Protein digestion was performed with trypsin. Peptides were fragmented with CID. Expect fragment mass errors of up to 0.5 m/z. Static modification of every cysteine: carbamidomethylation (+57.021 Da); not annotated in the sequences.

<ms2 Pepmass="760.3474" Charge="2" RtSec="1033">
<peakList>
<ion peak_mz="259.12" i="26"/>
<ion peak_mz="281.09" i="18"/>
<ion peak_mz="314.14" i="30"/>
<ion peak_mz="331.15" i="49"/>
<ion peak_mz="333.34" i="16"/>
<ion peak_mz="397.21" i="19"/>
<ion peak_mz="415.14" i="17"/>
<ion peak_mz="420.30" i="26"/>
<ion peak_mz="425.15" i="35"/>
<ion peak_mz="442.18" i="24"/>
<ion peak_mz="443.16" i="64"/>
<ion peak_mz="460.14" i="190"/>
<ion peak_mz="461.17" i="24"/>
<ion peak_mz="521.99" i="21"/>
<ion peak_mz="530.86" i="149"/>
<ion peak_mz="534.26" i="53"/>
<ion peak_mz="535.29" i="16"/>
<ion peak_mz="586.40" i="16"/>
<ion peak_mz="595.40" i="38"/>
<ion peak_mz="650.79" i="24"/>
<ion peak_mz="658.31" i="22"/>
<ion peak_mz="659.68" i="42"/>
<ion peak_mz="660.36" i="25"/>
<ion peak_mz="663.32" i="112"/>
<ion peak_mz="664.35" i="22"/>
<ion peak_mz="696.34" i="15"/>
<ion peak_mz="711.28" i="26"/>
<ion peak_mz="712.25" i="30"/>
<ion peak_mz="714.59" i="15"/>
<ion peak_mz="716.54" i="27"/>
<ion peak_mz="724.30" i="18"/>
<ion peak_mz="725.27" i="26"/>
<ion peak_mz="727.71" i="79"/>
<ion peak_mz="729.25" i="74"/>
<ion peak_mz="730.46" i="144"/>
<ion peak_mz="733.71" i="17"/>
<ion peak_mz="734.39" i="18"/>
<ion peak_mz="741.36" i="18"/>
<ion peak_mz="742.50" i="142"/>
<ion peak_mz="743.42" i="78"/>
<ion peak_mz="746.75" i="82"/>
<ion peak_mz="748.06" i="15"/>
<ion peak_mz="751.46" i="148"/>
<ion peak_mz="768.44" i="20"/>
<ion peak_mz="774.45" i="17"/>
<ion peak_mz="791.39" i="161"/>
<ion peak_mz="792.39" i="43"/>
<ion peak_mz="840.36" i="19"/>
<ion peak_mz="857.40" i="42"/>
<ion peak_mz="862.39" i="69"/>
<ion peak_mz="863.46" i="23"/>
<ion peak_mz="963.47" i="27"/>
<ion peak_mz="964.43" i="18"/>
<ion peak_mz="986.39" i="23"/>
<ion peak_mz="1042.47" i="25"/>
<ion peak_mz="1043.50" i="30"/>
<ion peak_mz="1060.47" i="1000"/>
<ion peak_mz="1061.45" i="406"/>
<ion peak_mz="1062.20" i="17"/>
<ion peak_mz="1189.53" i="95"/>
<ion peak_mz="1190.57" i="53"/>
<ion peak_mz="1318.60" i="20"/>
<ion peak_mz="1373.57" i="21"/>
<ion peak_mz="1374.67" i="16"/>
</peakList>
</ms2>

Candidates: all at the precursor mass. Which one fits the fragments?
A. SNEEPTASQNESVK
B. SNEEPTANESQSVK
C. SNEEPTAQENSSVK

Which one? C, SNEEPTAQENSSVK.

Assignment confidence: secure
Peak assignments:
- 1060.47: y10+
- 1061.45: y10+ iso1
- 460.14: b4+
- 791.39: y7+
- 530.86: y10++
- 751.46: p-H2O++
- 663.32: y6+
- 1189.53: y11+
- 729.25: b7+
- 862.39: y8+
- 443.16: b4-NH3+
- 1190.57: y11+ iso1
- 534.26: y5+
- 331.15: b3+
- 792.39: y7+ iso1
- 857.40: b8+
- 595.40: y11++
- 1043.50: y10-NH3+
- 712.25: b7-NH3+
- 314.14: b3-NH3+
- 963.47: y9+
- 711.28: b7-H2O+
- 420.30: y4+
- 1042.47: y10-H2O+
- 650.79: y12-H2O++
- 442.18: b4-H2O+
- 461.17: b4+ iso1
- 863.46: y8+ iso1
- 986.39: b9+
- 664.35: y6+ iso1
- 658.31: b6+
- 1373.57: b13+
- 840.36: b8-NH3+
- 964.43: y9+ iso1
- 1374.67: b13+ iso1
- 535.29: y5+ iso1